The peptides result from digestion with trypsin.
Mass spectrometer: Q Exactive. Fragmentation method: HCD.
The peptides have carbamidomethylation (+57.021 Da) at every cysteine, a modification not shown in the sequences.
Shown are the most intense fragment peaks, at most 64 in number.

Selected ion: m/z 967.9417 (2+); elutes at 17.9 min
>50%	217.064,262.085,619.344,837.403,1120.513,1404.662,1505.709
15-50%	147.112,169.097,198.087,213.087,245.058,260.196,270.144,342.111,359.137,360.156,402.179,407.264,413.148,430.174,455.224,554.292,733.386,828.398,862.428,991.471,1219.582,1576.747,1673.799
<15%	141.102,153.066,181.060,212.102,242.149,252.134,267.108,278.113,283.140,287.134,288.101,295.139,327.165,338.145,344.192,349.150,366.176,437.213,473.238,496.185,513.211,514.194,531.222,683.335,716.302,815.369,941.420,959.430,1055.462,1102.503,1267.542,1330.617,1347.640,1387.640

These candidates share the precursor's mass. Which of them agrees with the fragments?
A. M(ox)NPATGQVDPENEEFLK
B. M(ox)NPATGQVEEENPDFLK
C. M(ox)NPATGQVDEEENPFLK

Answer: B

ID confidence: 0.98
Peak assignments: 141.102 is int. PA-28, 147.112 is y1, 169.097 is int. PA, 198.087 is b2-64, 212.102 is int. NP, 213.087 is int. PD, 245.058 is b2-17, 252.134 is int. PAT-18, 260.196 is y2, 262.085 is b2, 270.144 is int. PAT, 283.140 is int. NPA, 287.134 is int. TGQ, 295.139 is b3-64, 327.165 is int. PATG, 342.111 is b3-17, 359.137 is b3, 360.156 is int. PDF, 366.176 is b4-64, 402.179 is a4, 407.264 is y3, 413.148 is b4-17, 430.174 is b4, 455.224 is int. PATGQ, 473.238 is int. PDFL, 513.211 is b5-18, 514.194 is b5-17, 531.222 is b5, 554.292 is int. PATGQV, 619.344 is y5, 716.302 is b7, 733.386 is y6, 815.369 is b8, 828.398 is y15-18^2+, 837.403 is y15^2+, 862.428 is y7, 959.430 is p-17^2+, 991.471 is y8, 1102.503 is y9-18, 1120.513 is y9, 1219.582 is y10, 1330.617 is y11-17, 1347.640 is y11, 1387.640 is y12-17, 1404.662 is y12, 1505.709 is y13, 1576.747 is y14, 1673.799 is y15